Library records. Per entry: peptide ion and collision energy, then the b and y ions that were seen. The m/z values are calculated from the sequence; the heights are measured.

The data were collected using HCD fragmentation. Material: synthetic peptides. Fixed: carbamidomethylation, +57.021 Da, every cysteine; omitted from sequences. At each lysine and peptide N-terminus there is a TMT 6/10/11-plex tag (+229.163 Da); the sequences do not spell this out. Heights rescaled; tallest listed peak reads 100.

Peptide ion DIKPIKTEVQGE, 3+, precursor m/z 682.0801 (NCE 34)
148.060	18	y1+
205.082	18	y2+
333.140	16	y3+
345.197	100	b1+
408.273	97	b3++
456.800	5	b4++
458.281	26	b2+
513.342	21	b5++
691.971	29	b6++
793.980	24	y10++
807.016	74	b8++
815.539	32	b3+
850.522	55	y11++
856.550	34	b9++
920.579	16	b10++
1019.557	16	y7+
1229.694	45	y9+

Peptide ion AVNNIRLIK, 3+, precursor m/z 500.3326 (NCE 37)
245.184	2	y2++
301.207	34	b1+
376.276	100	y1+
379.776	7	y4++
400.276	37	b2+
436.318	15	y5++
449.277	44	b6++
489.360	76	y2+
493.340	4	y6++
505.819	13	b7++
514.319	55	b3+
550.361	11	y7++
562.361	14	b8++
599.895	21	y8++
602.444	66	y3+
628.362	83	b4+

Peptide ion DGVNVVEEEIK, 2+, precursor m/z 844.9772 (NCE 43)
345.197	45	b1+
376.276	62	y1+
402.219	52	b2+
489.360	30	y2+
501.287	38	b3+
615.330	100	b4+
618.402	15	y3+
714.398	46	b5+
747.445	12	y4+
813.467	21	b6+
876.488	12	y5+
942.509	15	b7+
975.556	10	y6+
1071.552	12	b8+
1074.624	3	y7+
1188.667	4	y8+
1200.595	10	b9+
1313.679	2	b10+
1344.757	2	y10+

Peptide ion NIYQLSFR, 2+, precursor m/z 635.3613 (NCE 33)
175.119	100	y1+
322.187	15	y2+
344.213	91	b1+
409.219	13	y3+
457.297	73	b2+
522.303	11	y4+
620.361	84	b3+
650.362	12	y5+
748.419	89	b4+
813.425	47	y6+
861.503	43	b5+
926.509	37	y7+
948.535	40	b6+
1095.604	13	b7+

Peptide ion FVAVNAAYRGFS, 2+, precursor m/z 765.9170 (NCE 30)
253.118	5	y2+
377.239	100	b1+
466.241	5	y4+
476.307	62	b2+
547.344	50	b3+
611.351	42	b9++
629.304	6	y5+
639.861	12	b10++
646.413	34	b4+
713.396	32	b11++
760.456	21	b5+
771.378	10	y7+
831.493	18	b6+
885.421	25	y8+
902.530	30	b7+
984.490	17	y9+
1055.527	36	y10+
1065.593	7	b8+
1154.595	31	y11+

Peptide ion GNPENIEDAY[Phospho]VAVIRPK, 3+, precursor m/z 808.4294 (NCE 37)
287.192	27	b1+
315.218	13	y3++
371.760	23	y4++
376.276	38	y1+
401.235	96	b2+
421.295	17	y5++
456.813	13	y6++
473.328	100	y2+
498.287	5	b3+
506.347	13	y7++
627.330	37	b4+
627.862	6	y8++
629.430	14	y3+
663.381	68	y9++
720.894	22	y10++
741.373	64	b5+
742.514	13	y4+
785.416	12	y11++
841.582	15	y5+
841.958	12	y12++
854.457	28	b6+
898.979	12	y13++
912.619	28	y6+
975.980	7	b15++
983.500	22	b7+
1011.688	14	y7+
1012.027	20	y15++
1098.526	33	b8+
1169.564	16	b9+
1254.717	4	y8+
1325.754	8	y9+
1412.593	5	b10+
1440.781	8	y10+
1569.824	5	y11+
1582.699	3	b12+

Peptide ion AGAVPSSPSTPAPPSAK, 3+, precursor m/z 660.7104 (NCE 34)
301.207	2	b1+
316.202	24	y4++
358.229	1	b2+
364.729	100	y5++
376.276	6	y1+
429.266	12	b3+
447.313	6	y2+
448.774	3	y7++
499.298	2	y8++
528.334	55	b4+
534.345	11	y3+
631.398	25	y4+
712.419	9	b6+
728.450	54	y5+
799.451	29	b7+
896.540	16	y7+
983.536	3	b9+
1084.584	8	b10+
1252.673	4	b12+

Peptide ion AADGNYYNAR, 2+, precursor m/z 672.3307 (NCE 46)
175.119	100	y1+
246.156	80	y2+
301.207	47	b1+
360.199	8	y3+
372.244	27	b2+
487.271	72	b3+
523.262	9	y4+
544.293	40	b4+
686.326	6	y5+
800.369	3	y6+
821.399	27	b6+
857.390	54	y7+
972.417	4	y8+
984.462	2	b7+
1043.454	3	y9+
1098.505	2	b8+

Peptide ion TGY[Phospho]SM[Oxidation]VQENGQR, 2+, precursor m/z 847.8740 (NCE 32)
175.119	64	y1+
303.178	13	y2+
331.218	70	b1+
360.199	43	y3+
388.239	18	b2+
474.242	100	y4+
603.284	53	y5+
631.269	27	b3+
718.301	16	b4+
731.343	48	y6+
865.336	20	b5+
964.405	29	b6+
1064.479	10	y9+
1092.463	19	b7+
1221.506	24	b8+
1364.530	12	y11+
1520.629	15	b11+

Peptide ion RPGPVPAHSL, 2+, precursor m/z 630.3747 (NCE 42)
110.071	100	Imm-H
132.102	3	y1+
219.134	4	y2+
356.193	16	y3+
368.737	11	b5++
386.271	23	b1+
417.263	23	b6++
452.782	24	b7++
521.311	18	b8++
524.283	11	y5+
540.346	2	b3+
564.827	7	b9++
637.398	3	b4+
736.467	15	b5+
833.519	4	b6+
874.478	5	y9+
904.557	34	b7+

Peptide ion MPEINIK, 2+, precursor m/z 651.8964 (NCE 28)
361.211	100	b1+
376.276	15	y1+
458.263	1	b2+
471.795	14	y6++
489.360	4	y2+
587.306	9	b3+
603.403	11	y3+
700.390	6	b4+
716.487	11	y4+
845.529	2	y5+
927.517	5	b6+
942.582	70	y6+

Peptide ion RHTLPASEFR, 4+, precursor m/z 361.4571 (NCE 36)
161.597	1	y2++
175.119	79	y1+
193.639	3	b1++
208.797	2	b3+++
262.169	19	b2++
312.693	38	b3++
322.187	87	y2+
369.235	100	b4++
386.271	14	b1+
417.761	32	b5++
451.230	19	y3+
453.280	13	b6++
496.796	2	b7++
523.330	1	b2+
538.262	35	y4+
609.299	9	y5+
624.378	9	b3+
706.352	2	y6+
737.462	6	b4+

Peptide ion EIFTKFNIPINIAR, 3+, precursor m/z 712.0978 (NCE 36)
175.119	54	y1+
472.297	23	b2+
473.283	8	y4+
539.339	23	b5++
612.873	15	b6++
619.365	8	b3+
669.895	100	b7++
683.420	77	y6+
707.940	8	y10++
726.437	85	b8++
758.464	15	y11++
796.504	8	y7+
831.505	15	b10++
831.998	31	y12++
888.540	31	y13++
910.547	15	y8+
980.587	15	b13++
1057.615	8	y9+